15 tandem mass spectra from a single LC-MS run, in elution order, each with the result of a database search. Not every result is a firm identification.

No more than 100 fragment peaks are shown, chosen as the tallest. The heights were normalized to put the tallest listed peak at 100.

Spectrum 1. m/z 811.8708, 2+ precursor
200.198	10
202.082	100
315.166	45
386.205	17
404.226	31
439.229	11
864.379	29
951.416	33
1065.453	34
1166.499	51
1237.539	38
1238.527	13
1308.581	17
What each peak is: 404.226: y4, 864.379: y9, 951.416: y10 +S, 1065.453: y11 +N, 1166.499: y12 +T, 1237.539: y13 +A, 1308.581: y14 +A, 202.082: b2 +SN, 315.166: b3 +I, 386.205: b4 +A, 439.229: b5-H2O
Best match: SNIAATNSGSNSN(deam)GATR (prob. 0.95)
Formula: C61H103N23O29; Calculated mass: 1621.7292 Da

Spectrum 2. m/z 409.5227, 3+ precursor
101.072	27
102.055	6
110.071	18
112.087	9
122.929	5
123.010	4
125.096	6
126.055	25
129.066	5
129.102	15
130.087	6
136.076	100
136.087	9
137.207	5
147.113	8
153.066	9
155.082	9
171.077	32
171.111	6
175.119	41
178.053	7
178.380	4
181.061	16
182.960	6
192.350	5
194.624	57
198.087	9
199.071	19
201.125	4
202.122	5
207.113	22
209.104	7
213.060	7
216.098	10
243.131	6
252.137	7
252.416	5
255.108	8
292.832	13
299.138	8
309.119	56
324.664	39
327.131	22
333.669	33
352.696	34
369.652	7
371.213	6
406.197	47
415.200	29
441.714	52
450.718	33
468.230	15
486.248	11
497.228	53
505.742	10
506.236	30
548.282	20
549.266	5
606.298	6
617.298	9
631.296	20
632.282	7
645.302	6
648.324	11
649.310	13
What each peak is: no ion series assigned
Best match: none found

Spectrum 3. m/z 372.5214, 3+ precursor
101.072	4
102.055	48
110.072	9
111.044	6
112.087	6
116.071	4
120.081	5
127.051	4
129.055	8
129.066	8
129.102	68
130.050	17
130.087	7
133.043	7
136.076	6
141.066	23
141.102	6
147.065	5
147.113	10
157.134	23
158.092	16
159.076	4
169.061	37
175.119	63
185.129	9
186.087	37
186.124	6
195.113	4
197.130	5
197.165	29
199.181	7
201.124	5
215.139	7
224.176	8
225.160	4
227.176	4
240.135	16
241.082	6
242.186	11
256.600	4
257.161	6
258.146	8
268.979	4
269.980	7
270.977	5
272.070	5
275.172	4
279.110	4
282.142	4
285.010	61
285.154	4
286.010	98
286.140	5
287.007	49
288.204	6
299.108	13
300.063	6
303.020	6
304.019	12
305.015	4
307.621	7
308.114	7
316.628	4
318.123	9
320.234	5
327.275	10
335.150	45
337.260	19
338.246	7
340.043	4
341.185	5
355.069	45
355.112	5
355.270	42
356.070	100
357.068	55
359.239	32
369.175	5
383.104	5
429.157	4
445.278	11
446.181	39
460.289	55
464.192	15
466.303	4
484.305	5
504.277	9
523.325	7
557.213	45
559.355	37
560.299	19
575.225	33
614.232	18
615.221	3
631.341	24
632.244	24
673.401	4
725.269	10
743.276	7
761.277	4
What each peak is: 175.119: y1 +R, 335.150: y2 +C(cam), 464.192: y3 +E, 575.225: y4 +E(-h2o), 632.244: y5 +G, 316.628: y5++, 242.186: b2 +KL, 355.270: b3 +L, 158.092: y1-NH3, 318.123: y2-NH3, 446.181: y3-H2O, 557.213: y4-H2O, 279.110: y4-H2O++, 614.232: y5-H2O, 615.221: y5-NH3, 307.621: y5-H2O++, 308.114: y5-NH3++, 743.276: y6-H2O, 224.176: b2-H2O, 225.160: b2-NH3, 337.260: b3-H2O, 338.246: b3-NH3, 466.303: b4-H2O, 523.325: b5-H2O, 327.275: a3, 102.055: imm E, 112.087: imm R-NH3, 133.043: imm C(cam)
Best match: KLLEGE(-h2o)EC(cam)R (prob. 0.50) or KLLEGEE(-h2o)C(cam)R (prob. 0.40)

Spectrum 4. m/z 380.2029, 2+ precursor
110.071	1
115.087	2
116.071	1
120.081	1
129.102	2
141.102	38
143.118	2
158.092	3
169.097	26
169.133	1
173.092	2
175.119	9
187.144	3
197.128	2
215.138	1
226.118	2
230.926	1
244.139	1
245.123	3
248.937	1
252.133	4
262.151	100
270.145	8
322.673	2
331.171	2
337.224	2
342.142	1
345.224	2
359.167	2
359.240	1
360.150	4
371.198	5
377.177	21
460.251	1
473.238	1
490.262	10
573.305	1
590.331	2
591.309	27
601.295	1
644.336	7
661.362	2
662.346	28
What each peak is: 175.119: y1 +R, 262.151: y2 +S, 377.177: y3 +D, 490.262: y4 +L, 270.145: b3 +ISS(-h2o), 158.092: y1-NH3, 244.139: y2-H2O, 245.123: y2-NH3, 359.167: y3-H2O, 360.150: y3-NH3, 473.238: y4-NH3, 252.133: b3-H2O, 371.198: parent-H2O++
Best match: ISS(-h2o)LDSR (prob. 0.45) or IS(-h2o)SLDSR (prob. 0.45)

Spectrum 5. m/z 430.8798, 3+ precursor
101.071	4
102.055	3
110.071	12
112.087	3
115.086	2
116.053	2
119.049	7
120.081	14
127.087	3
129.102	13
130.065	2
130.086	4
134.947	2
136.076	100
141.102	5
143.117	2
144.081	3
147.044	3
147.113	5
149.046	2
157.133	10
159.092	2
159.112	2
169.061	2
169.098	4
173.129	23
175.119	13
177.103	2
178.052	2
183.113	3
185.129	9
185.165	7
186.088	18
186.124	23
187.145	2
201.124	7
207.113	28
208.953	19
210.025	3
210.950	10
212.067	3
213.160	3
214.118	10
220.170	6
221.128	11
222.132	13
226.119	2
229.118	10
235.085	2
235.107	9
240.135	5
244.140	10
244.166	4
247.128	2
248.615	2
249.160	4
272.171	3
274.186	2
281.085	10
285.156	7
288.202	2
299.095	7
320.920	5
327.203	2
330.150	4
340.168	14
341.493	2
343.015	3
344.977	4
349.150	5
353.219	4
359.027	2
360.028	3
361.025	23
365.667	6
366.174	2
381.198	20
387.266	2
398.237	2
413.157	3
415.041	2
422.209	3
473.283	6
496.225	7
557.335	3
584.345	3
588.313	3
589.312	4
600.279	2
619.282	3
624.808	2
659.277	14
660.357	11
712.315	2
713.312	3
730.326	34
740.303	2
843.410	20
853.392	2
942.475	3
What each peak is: 175.119: y1 +R, 244.140: y2 +S(-h2o), 381.198: y3 +H, 496.225: y4 +D, 248.615: y4++, 330.150: y5++ +Y, 730.326: y6 +A, 365.667: y6++, 843.410: y7 +I, 422.209: y7++, 942.475: y8 +V, 235.107: b2 +YA, 349.150: b3 +N, 712.315: y6-H2O, 207.113: a2, 285.156: internal ANV, 327.203: internal NVI, 398.237: internal ANVI, 110.071: imm H, 112.087: imm R-NH3, 136.076: imm Y
Best match: YANVIAYDHS(-h2o)R (prob. 0.90)
Formula: C58H83N17O17; Calculated mass: 1289.6153 Da; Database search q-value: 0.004

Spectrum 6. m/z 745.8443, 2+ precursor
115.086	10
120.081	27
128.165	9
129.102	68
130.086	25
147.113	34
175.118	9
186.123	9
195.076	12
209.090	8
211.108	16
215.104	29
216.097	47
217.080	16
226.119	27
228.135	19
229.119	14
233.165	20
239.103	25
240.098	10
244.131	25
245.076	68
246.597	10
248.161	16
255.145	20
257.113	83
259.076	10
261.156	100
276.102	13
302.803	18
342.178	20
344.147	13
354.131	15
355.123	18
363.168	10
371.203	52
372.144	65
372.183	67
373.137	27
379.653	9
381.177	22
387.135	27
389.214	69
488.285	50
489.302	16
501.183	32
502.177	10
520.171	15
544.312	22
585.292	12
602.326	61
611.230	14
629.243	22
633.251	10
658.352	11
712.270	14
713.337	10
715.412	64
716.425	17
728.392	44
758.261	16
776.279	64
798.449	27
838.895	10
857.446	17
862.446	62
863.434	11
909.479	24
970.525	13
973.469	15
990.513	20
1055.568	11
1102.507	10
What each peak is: 147.113: y1 +K, 261.156: y2 +N, 389.214: y3 +Q, 488.285: y4 +V, 602.326: y5 +N, 715.412: y6 +L, 862.446: y7 +M(ox), 990.513: y8 +Q, 257.113: b2 +(fo)-EV, 372.144: b3 +D, 501.183: b4 +E, 629.243: b5 +Q, 776.279: b6 +M(ox), 129.102: y1-H2O, 130.086: y1-NH3, 244.131: y2-NH3, 371.203: y3-H2O, 372.183: y3-NH3, 585.292: y5-NH3, 798.449: y7-CH4SO, 973.469: y8-NH3, 1102.507: y9-NH3, 239.103: b2-H2O, 354.131: b3-H2O, 611.230: b5-H2O, 758.261: b6-H2O, 229.119: a2, 344.147: a3, 215.104: internal VD, 217.080: internal DE-CO, 228.135: internal LN, 245.076: internal DE, 276.102: internal QM(ox), 342.178: internal NVQ, 355.123: internal DEQ-H2O, 373.137: internal DEQ, 520.171: internal DEQM(ox)
Best match: (fo)-EVDEQM(ox)LNVQNK (prob. 0.80) or something else (prob. 0.20)

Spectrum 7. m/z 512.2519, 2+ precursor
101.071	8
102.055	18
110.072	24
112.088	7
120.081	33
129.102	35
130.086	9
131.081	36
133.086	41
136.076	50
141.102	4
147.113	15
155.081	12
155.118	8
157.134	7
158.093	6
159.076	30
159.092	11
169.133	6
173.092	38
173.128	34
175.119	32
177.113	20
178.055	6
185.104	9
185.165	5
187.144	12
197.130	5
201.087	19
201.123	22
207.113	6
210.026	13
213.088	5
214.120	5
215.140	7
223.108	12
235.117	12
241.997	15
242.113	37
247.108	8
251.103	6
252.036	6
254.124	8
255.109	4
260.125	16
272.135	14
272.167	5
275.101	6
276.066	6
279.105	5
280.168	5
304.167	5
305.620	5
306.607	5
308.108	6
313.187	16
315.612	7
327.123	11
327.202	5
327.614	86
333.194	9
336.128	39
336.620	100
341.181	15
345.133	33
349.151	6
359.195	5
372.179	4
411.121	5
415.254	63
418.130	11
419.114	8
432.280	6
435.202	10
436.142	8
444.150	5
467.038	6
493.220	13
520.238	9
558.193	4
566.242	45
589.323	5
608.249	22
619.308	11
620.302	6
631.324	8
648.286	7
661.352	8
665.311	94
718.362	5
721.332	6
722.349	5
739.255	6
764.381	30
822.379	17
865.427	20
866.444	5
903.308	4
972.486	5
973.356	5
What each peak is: 175.119: y1 +R, 435.202: y3 +MT(fo), 566.242: y4 +M, 665.311: y5 +V, 764.381: y6 +V, 865.427: y7 +T, 159.076: b2 +SA, 260.125: b3 +T, 359.195: b4 +V, 158.093: y1-NH3, 648.286: y5-NH3, 242.113: b3-H2O, 341.181: b4-H2O, 131.081: a2, 112.088: imm R-NH3
Best match: SATVVMMT(fo)R (prob. 0.90)
Formula: C41H74N12O14S2; Calculated mass: 1022.4889 Da; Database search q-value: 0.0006

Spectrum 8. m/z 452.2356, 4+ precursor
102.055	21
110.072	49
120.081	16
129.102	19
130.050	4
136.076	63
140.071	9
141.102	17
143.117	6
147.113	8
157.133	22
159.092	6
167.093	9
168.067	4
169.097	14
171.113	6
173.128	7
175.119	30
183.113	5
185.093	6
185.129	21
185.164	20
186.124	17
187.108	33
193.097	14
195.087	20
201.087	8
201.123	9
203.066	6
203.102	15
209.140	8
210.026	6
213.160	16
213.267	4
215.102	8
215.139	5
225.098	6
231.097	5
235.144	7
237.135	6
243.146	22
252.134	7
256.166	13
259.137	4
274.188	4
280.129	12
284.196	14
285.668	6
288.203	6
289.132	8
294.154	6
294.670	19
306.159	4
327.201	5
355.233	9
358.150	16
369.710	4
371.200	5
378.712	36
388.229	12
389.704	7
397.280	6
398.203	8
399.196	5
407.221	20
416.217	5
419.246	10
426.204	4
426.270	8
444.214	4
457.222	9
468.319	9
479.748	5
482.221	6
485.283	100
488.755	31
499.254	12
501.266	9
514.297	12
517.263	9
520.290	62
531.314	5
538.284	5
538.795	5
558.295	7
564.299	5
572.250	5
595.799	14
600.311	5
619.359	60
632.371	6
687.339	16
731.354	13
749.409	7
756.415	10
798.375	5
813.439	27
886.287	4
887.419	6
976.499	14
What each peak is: 175.119: y1 +R, 306.159: y2 +M, 419.246: y3 +L, 520.290: y4 +T, 619.359: y5 +V, 756.415: y6 +H, 378.712: y6++, 813.439: y7 +G, 407.221: y7++, 976.499: y8 +Y, 488.755: y8++, 538.284: y9++ +V, 595.799: y10++ +D, 231.097: b2 +TE, 416.217: b3 +K(cam), 517.263: b4 +T, 259.137: b4++, 731.354: b6 +VD, 289.132: y2-NH3, 252.134: y4-NH3++, 369.710: y6-H2O++, 479.748: y8-H2O++, 687.339: y12-NH3++, 398.203: b3-H2O, 499.254: b4-H2O, 203.102: a2, 167.093: internal GH-CO, 173.128: internal TV-CO, 183.113: internal TV-H2O, 187.108: internal VD-CO, 195.087: internal GH, 201.123: internal TV, 209.140: internal HV-CO, 215.102: internal VD, 215.139: internal TL, 237.135: internal HV, 294.154: internal GHV, 358.150: internal YGH, 457.222: internal VYGH, 501.266: internal K(cam)TVD, 102.055: imm E, 110.072: imm H, 136.076: imm Y
Best match: TEK(cam)TVDVYGHVTLMR (prob. 0.70) or something else (prob. 0.30)

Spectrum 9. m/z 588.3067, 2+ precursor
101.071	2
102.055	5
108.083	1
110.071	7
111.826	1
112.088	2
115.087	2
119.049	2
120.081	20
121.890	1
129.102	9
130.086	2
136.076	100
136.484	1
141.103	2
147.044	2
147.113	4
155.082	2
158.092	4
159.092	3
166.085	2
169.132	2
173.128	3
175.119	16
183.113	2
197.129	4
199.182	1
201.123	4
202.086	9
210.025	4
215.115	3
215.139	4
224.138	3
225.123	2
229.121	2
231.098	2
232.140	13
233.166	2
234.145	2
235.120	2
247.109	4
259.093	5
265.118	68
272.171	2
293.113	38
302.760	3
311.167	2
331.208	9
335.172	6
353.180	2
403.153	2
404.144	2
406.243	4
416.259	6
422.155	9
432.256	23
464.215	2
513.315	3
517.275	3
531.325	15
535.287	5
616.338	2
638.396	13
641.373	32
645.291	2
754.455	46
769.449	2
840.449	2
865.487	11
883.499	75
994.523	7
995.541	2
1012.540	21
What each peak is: no ion series assigned
Best match: none found

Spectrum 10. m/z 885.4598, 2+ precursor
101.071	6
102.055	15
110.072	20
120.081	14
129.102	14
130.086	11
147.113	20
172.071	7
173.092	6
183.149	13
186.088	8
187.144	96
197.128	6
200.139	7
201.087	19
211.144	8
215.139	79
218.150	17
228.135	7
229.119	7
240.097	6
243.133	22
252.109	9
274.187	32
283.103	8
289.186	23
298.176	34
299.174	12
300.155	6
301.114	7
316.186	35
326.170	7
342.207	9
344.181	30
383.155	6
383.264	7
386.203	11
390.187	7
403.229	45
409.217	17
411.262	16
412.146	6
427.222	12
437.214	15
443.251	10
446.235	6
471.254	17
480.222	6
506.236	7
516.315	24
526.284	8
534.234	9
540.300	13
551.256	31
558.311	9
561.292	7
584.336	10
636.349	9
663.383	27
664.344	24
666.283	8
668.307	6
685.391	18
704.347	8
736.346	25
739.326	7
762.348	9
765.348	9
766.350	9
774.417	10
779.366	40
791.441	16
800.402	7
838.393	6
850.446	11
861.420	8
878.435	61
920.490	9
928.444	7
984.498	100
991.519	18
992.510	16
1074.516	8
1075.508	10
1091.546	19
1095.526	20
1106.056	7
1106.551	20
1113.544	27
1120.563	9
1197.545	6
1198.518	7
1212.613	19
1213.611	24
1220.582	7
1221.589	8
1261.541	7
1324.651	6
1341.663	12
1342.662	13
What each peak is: 147.113: y1 +K, 471.254: y4 +E(-h2o)NV, 584.336: y5 +I, 685.391: y6 +T, 800.402: y7 +D, 984.498: y9 +PS, 1113.544: y10 +E, 1212.613: y11 +V, 1341.663: y12 +E, 215.139: b2 +TI, 316.186: b3 +T, 558.311: b5 +LE, 129.102: y1-H2O, 130.086: y1-NH3, 1095.526: y10-H2O, 1324.651: y12-NH3, 197.128: b2-H2O, 298.176: b3-H2O, 411.262: b4-H2O, 540.300: b5-H2O, 187.144: a2, 326.170: internal VEP, 344.181: internal TLE, 443.251: internal TLEV, 102.055: imm E, 1213.611: y11 iso1, 1342.662: y12 iso1
Best match: TITLEVEPSDTIE(-h2o)NVK (prob. 0.70) or something else (prob. 0.30)

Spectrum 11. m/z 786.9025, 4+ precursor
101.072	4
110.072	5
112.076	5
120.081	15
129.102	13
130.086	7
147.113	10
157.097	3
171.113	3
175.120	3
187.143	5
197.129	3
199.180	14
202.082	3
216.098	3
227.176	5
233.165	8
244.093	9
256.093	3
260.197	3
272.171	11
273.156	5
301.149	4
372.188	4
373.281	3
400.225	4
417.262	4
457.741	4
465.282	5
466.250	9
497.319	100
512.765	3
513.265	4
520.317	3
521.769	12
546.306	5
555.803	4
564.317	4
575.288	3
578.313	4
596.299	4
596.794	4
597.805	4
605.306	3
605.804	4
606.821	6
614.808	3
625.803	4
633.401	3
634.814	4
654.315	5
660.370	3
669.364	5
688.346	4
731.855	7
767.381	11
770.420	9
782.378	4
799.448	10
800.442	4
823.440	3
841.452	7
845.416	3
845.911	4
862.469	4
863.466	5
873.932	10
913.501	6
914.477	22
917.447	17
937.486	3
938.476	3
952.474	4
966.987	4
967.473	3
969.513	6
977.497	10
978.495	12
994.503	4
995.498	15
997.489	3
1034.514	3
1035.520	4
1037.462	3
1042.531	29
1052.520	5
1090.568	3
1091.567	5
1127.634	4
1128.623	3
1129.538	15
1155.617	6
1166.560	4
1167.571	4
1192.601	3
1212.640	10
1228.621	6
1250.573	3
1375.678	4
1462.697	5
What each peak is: 175.120: y1 +R, 272.171: y2 +P, 497.319: y4 +PK, 669.364: y6 +GD, 770.420: y7 +T, 841.452: y8 +A, 969.513: y9 +Q, 1129.538: y10 +C(cam), 1228.621: y11 +V, 614.808: y11++, 1375.678: y12 +F, 688.346: y12++, 1462.697: y13 +S, 731.855: y13++, 767.381: y14++ +A, 845.416: y16++ +GV, 873.932: y17++ +G, 917.447: y18++ +S, 966.987: y19++ +V, 995.498: y20++ +G, 417.262: b3 +FIR, 546.306: b4 +E, 799.448: b6 +PK(fo), 400.225: b6++, 914.477: b7 +D, 457.741: b7++, 1042.531: b8 +Q, 521.769: b8++, 1155.617: b9 +I, 578.313: b9++, 1212.640: b10 +G, 606.821: b10++, 823.440: y8-H2O, 952.474: y9-NH3, 605.804: y11-H2O++, 512.765: b8-H2O++, 513.265: b8-NH3++, 233.165: a2, 129.102: internal GV-CO, 157.097: internal GV, 171.113: internal IG, 202.082: internal SGG, 216.098: internal DQ-CO, 244.093: internal DQ, 301.149: internal QAT, 101.072: imm Q, 120.081: imm F, 845.911: y16++ iso1
Best match: FIREPK(fo)DQIGVSGGVASFVC(cam)QATGDPKPR (prob. 0.90)
Formula: C137H218N40O43S; Calculated mass: 3143.5822 Da; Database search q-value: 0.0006

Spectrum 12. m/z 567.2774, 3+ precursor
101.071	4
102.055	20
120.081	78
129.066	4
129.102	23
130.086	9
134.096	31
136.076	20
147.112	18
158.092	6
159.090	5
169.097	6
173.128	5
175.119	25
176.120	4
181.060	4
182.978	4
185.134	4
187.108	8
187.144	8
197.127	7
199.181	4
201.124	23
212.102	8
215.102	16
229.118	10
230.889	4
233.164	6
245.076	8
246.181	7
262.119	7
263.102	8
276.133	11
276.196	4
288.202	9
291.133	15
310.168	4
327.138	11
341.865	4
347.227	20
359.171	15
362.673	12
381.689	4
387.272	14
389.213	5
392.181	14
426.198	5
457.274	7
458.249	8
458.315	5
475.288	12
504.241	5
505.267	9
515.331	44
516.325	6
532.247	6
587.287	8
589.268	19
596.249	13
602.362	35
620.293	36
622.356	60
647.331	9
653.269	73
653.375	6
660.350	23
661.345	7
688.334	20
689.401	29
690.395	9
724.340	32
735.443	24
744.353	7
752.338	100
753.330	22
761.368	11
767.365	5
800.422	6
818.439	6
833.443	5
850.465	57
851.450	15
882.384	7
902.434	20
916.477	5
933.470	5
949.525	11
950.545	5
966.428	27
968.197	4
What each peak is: 175.119: y1 +R, 288.202: y2 +L, 387.272: y3 +V, 458.315: y4 +A, 515.331: y5 +G, 602.362: y6 +S, 689.401: y7 +S, 818.439: y8 +E, 933.470: y9 +D, 291.133: b2 +FE(me), 392.181: b3 +T, 505.267: b4 +I, 620.293: b5 +D, 767.365: b6 +F, 882.384: b7 +D, 158.092: y1-NH3, 800.422: y8-H2O, 532.247: y10-NH3++, 589.268: y11-H2O++, 102.055: imm E, 120.081: imm F, 176.120: y1 iso1
Best match: FE(me)TIDFDESSGAVLR (prob. 0.90)
Formula: C75H114N18O27; Calculated mass: 1698.8101 Da; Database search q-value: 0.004

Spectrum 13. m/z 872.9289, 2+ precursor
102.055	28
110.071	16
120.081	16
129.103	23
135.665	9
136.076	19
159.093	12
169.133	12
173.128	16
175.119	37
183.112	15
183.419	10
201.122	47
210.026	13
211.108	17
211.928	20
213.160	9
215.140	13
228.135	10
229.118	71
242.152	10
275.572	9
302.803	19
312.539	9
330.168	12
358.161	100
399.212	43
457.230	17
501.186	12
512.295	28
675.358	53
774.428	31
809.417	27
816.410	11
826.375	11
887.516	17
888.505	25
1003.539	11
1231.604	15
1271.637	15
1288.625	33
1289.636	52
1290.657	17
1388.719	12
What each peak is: 175.119: y1 +R, 399.212: y3 +SH, 512.295: y4 +I, 675.358: y5 +Y, 774.428: y6 +V, 887.516: y7 +L, 1231.604: y10 +DND, 1288.625: y11 +G, 229.118: b2 +(fo)-SL, 358.161: b3 +E, 457.230: b4 +V, 211.108: b2-H2O, 201.122: a2, 330.168: a3, 213.160: internal LV, 102.055: imm E, 110.071: imm H, 136.076: imm Y
Best match: (fo)-SLEVGDNDLVYISHR (prob. 0.85) or something else (prob. 0.15)
Formula: C75H117N21O27; Calculated mass: 1743.8428 Da; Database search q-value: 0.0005

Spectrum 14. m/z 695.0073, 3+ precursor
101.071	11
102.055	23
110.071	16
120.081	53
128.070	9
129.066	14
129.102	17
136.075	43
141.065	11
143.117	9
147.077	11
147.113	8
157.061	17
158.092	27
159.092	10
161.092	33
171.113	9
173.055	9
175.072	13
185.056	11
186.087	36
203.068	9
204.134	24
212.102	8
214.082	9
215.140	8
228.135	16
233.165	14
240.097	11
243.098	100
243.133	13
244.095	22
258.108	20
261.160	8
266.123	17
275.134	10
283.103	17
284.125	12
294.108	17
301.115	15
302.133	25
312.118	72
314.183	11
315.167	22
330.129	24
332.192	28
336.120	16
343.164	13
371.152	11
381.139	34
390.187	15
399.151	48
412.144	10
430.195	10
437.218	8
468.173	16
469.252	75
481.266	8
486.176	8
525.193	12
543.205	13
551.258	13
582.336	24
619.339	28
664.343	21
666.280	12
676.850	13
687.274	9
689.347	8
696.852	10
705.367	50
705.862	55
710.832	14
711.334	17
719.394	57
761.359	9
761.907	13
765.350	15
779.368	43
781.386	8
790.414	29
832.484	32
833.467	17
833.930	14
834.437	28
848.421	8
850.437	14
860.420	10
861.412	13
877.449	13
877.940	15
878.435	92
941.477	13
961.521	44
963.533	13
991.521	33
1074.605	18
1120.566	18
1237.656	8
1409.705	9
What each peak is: 147.113: y1 +K, 204.134: y2 +G, 332.192: y3 +Q, 469.252: y4 +H, 582.336: y5 +I, 719.394: y6 +H, 832.484: y7 +L, 961.521: y8 +E, 481.266: y8++, 1074.605: y9 +L, 619.339: y10++ +Y, 676.850: y11++ +D, 1409.705: y12 +G, 705.367: y12++, 761.907: y13++ +L, 790.414: y14++ +G, 833.930: y15++ +S, 877.449: y16++ +S, 128.070: b1 +(fo)-V, 243.098: b2 +D, 330.129: b3 +S, 129.102: y1-H2O, 314.183: y3-H2O, 315.167: y3-NH3, 696.852: y12-NH3++, 312.118: b3-H2O, 399.151: b4-H2O, 543.205: b6-H2O, 302.133: a3, 143.117: internal GL-CO, 147.077: internal SS-CO, 157.061: internal SS-H2O, 158.092: internal QG-CO, 171.113: internal GL, 173.055: internal GD, 175.072: internal SS, 185.056: internal DS-H2O, 186.087: internal QG, 203.068: internal DS, 215.140: internal LE-CO, 228.135: internal GLG, 243.133: internal LE, 266.123: internal HQ, 336.120: internal GDY, 343.164: internal GLGD, 101.071: imm Q, 102.055: imm E, 110.071: imm H, 136.075: imm Y, 705.862: y12++ iso1
Best match: (fo)-VDSSSGLGDYLELHIHQGK (prob. 0.85) or something else (prob. 0.15)
Formula: C90H139N25O32; Calculated mass: 2082.0018 Da; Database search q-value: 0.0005

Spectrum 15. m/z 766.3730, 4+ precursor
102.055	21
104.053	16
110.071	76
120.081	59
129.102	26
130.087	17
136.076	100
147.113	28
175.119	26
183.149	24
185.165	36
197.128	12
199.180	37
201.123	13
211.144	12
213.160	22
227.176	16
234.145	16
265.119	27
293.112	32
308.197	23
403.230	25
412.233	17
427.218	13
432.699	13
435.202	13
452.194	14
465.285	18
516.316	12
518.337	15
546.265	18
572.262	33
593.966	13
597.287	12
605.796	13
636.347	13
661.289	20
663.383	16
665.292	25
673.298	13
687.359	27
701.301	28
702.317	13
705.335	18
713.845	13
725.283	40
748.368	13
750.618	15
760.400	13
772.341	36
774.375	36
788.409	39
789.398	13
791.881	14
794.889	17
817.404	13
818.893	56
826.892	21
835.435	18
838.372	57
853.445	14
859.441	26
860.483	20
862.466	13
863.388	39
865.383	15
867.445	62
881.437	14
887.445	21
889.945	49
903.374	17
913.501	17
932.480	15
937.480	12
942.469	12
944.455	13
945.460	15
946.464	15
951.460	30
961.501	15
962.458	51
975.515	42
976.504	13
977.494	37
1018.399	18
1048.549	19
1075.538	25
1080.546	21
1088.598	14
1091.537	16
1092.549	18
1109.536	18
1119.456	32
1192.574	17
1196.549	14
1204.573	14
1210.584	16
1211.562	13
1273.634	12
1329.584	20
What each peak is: 175.119: y1 +R, 435.202: y3 +ME, 572.262: y4 +H, 701.301: y5 +E, 772.341: y6 +A, 903.374: y7 +M, 452.194: y7++, 1018.399: y8 +D, 1119.456: y9 +T, 1329.584: y11 +PI, 665.292: y11++, 818.893: y14++ +PPI, 546.265: y14+++, 412.233: b3 +(fo)-RIN, 687.359: b5 +FQ, 788.409: b6 +T, 942.469: b8 +PG, 713.845: b12++, 867.445: b15++ +PPI, 1080.546: b19++, 705.335: b12-NH3++, 308.197: internal PPI, 427.218: internal PITD, 518.337: internal PPIPI, 102.055: imm E, 104.053: imm M, 110.071: imm H, 120.081: imm F
Best match: (fo)-RINFQTPGM(ox)LSHPPIPITDMAEHMER (prob. 0.50) or (fo)-RINFQTP(ox)GMLSHPPIPITDMAEHMER (prob. 0.10) or (fo)-RINFQTPGMLSH(ox)PPIPITDMAEHMER (prob. 0.05) or something else (prob. 0.35)

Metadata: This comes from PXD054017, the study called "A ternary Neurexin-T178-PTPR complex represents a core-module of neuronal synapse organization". The study's record names Mus musculus and Rattus norvegicus. Peptides were generated by digestion with trypsin.